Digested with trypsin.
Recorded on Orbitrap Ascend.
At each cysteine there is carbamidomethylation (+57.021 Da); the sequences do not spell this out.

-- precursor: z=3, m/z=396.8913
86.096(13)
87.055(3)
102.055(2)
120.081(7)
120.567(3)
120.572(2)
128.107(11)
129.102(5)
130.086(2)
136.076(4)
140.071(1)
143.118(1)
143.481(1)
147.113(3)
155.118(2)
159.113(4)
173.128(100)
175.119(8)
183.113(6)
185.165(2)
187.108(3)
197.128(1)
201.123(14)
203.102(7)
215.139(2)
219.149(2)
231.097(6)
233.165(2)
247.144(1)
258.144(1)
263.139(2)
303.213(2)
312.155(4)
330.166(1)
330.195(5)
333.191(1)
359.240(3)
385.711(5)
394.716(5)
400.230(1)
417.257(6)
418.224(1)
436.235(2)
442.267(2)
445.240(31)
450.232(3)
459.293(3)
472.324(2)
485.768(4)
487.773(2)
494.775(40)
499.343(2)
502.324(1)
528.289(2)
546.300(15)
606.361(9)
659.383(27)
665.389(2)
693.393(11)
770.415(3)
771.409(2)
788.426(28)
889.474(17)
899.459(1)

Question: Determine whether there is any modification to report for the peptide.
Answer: Nope.

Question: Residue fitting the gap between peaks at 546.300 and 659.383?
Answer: The difference is 113.083, which corresponds to leucine or isoleucine (L/I), residue mass 113.084.

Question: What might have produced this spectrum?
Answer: SIVTELENKR
Est. probability: 0.99

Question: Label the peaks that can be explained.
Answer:
86.096,immonium L/I
87.055,immonium N
102.055,immonium E
173.128,a2
175.119,y1
183.113,b2-H2O
201.123,b2
203.102,int(TE-CO)
231.097,int(TE)
303.213,y2
312.155,int(VTE-H2O)
330.166,int(VTE)
330.195,y5++
385.711,y6-H2O++
394.716,y6++
400.230,y3-NH3
417.257,y3
436.235,y7-H2O++
445.240,y7++
485.768,y8-H2O++
494.775,y8++
528.289,y4-H2O
546.300,y4
659.383,y5
770.415,y6-H2O
788.426,y6
889.474,y7

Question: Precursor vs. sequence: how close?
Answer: The calculated value is m/z 396.8909, and the resulting error is +0.9 ppm.

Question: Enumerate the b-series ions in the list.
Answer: b2.

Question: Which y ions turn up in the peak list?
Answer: y1, y2, y3, y4, y5, y6, y7 and y8.

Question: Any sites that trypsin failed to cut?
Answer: missed=1; after K9.